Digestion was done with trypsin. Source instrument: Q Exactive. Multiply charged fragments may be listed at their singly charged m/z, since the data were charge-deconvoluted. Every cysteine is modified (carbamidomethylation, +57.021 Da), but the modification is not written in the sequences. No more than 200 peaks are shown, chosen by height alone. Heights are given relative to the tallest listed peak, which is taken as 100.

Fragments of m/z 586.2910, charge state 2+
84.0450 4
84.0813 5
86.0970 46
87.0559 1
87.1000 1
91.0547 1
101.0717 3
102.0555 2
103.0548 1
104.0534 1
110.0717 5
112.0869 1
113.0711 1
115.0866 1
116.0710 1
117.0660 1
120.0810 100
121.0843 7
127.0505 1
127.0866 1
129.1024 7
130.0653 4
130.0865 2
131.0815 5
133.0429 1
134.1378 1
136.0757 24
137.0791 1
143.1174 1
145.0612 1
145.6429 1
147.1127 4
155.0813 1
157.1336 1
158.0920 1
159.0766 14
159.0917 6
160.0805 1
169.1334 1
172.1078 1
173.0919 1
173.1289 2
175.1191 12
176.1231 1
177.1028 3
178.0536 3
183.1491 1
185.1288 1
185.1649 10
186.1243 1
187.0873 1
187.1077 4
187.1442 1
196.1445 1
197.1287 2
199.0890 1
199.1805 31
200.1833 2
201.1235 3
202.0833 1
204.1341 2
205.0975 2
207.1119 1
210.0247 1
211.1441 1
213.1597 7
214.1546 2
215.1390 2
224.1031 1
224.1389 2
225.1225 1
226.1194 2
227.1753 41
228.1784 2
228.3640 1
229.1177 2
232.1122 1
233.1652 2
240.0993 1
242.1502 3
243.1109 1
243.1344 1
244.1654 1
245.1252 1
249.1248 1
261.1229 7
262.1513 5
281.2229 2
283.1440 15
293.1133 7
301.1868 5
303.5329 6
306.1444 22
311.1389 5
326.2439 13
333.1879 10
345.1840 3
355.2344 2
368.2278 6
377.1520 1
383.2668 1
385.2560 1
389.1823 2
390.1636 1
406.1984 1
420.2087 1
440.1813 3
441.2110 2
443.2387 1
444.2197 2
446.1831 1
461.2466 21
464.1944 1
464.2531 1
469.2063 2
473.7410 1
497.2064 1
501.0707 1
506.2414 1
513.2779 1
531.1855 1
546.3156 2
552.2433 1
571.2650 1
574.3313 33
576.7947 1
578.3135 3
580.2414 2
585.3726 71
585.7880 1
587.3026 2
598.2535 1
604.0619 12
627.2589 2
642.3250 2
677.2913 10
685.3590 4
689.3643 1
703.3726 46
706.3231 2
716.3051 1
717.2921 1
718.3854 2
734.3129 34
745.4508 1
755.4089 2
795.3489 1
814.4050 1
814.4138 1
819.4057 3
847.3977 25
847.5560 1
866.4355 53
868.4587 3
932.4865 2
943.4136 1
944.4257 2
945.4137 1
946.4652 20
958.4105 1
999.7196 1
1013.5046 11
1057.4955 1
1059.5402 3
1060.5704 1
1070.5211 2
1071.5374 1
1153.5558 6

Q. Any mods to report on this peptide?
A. Nope.

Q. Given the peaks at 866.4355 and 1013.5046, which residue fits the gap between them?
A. A difference of 147.0691 is observed; it matches phenylalanine (F), residue mass 147.0684.

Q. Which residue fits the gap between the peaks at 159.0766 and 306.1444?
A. They sit 147.0678 apart, and that matches phenylalanine (F) (residue mass 147.0684).

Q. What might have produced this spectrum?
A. TGFYELQASR (0.99)

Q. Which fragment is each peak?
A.
* 120.08 = immonium F
* 866.44 = y7
* 86.10 = immonium L/I
* 703.37 = y6
* 574.33 = y5
* 136.08 = immonium Y
* 306.14 = b3
* 461.25 = y4
* 283.14 = int FY-28
* 159.08 = b2
* 175.12 = y1
* 1013.50 = y8
* 333.19 = y3
* 293.11 = int YE
* 121.08 = immonium F M+1
* 262.15 = y2
* 131.08 = a2
* 311.14 = int FY
* 685.36 = y6-18
* 84.05 = immonium E-18
* 101.07 = immonium Q
* 440.18 = int FYE
* 242.15 = int LQ
* 177.10 = int GF-28
* 1070.52 = y9
* 214.15 = int LQ-28
* 580.24 = b5-18
* 215.14 = int EL-28
* 441.21 = a4
* 469.21 = b4
* 205.10 = int GF
* 444.22 = y4-17
* 102.06 = immonium E
* 87.10 = immonium L/I M+1
* 158.09 = y1-17
* 598.25 = b5
* 443.24 = y4-18
* 137.08 = immonium Y M+1
* 497.21 = int GFYE
* 406.20 = int YEL
* 225.12 = int EL-18
* 243.13 = int EL
* 245.13 = y2-17
* 160.08 = b2 M+1
* 112.09 = immonium R-17
* 176.12 = y1 M+1

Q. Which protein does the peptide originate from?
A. Leucine--tRNA ligase (NEMVEDRAFT_v1g107236, A7S771), residues 85 to 94.

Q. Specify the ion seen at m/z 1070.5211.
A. m/z 1070.5211, ion y9, the last 9 residues (GFYELQASR), charge 1+.

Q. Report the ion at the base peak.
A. Identity of m/z 120.0810: immonium F - the immonium ion of phenylalanine.

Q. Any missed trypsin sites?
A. None present.